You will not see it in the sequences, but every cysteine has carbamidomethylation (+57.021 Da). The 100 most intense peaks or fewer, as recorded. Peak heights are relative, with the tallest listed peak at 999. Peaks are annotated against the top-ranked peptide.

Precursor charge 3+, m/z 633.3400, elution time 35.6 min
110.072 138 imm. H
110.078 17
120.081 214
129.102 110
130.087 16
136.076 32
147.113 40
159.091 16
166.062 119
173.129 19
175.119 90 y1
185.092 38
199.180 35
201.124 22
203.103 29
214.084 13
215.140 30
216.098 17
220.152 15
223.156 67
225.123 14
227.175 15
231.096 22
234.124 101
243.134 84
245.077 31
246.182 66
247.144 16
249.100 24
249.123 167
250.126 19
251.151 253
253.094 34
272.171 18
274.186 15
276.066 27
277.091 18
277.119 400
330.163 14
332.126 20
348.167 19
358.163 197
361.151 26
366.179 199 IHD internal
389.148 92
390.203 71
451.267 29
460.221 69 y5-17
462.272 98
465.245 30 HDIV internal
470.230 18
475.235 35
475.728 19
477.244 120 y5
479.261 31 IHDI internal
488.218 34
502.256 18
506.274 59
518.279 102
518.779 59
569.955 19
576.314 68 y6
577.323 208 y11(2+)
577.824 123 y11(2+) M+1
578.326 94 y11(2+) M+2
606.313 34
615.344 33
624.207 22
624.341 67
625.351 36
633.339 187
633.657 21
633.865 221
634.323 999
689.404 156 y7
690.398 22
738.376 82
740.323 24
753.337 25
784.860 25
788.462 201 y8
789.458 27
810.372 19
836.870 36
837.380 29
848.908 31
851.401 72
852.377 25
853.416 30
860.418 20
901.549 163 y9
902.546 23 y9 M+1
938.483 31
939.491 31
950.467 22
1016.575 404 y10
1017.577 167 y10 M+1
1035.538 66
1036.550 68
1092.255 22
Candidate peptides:
1. (+42.01)-M(+15.99)DKAKIHDIVLVGGSTR (confidence 90%)
Elemental formula: C81H140N24O26S | Backbone bonds with an ion: 8 of 16 | From protein: Heat shock 70 kDa protein 1-like (HSPA1L, P34931) | Species: Homo sapiens | Order not fixed by the main ion series: M1-I6, G13-T16

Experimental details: Sample from Homo sapiens. The enzyme used for digestion was trypsin. Precursor fragmentation: HCD.